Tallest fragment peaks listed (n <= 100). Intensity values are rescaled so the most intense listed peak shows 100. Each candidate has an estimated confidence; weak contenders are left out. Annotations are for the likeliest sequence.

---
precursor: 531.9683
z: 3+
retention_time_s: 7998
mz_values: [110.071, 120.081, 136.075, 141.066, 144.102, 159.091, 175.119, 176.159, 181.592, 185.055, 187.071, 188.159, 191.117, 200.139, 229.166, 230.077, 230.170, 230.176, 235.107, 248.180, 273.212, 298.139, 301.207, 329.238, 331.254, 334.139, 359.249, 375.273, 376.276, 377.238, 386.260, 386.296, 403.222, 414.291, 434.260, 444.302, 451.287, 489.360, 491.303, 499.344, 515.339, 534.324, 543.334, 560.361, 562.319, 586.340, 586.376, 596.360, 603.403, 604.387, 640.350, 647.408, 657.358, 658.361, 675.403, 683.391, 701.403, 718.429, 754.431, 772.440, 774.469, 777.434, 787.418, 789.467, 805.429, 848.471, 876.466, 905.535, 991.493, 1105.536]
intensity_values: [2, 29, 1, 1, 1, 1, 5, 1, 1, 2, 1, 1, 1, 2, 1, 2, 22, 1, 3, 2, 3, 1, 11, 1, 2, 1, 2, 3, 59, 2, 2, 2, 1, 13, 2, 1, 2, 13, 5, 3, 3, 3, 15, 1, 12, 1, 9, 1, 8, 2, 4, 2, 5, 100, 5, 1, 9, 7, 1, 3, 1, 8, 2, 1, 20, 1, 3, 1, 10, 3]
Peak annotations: 120.08: imm. F; 187.07: internal AD; 230.08: internal DN; 230.17: tag ion; 273.21: a1; 301.21: b1; 334.14: internal DFA; 359.25: y1-NH3; 376.28: y1; 386.30: a2; 414.29: b2; 489.36: y2; 515.34: a3; 543.33: b3; 586.38: y3-NH3; 603.40: y3; 640.35: b4-H2O; 658.36: b4; 701.40: y4-NH3; 718.43: y4; 772.44: y5-NH3; 777.43: a5; 787.42: b5-H2O; 789.47: y5; 805.43: b5; 848.47: a6; 876.47: b6; 991.49: b7; 1105.54: b8
Peptide candidates:
- (tmt)-ALEDFADNIK(tmt) - confident, 99%
Molecular formula: C66[13C]8H118N14[15N]2O22
Calculated monoisotopic mass: 1592.8816 Da
Mass error: +0.9 ppm
Explained intensity: 81%
Backbone bonds with an ion: 9 of 9
Residues the ladder does not order: none

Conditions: The sample comes from Sus scrofa domesticus. Sample details: material: lung tissue; tmt mix: control and hydrogen sulfide inhalation lung samples; fraction: fraction 4. Digested with trypsin. These are HCD spectra acquired on Orbitrap Fusion Lumos.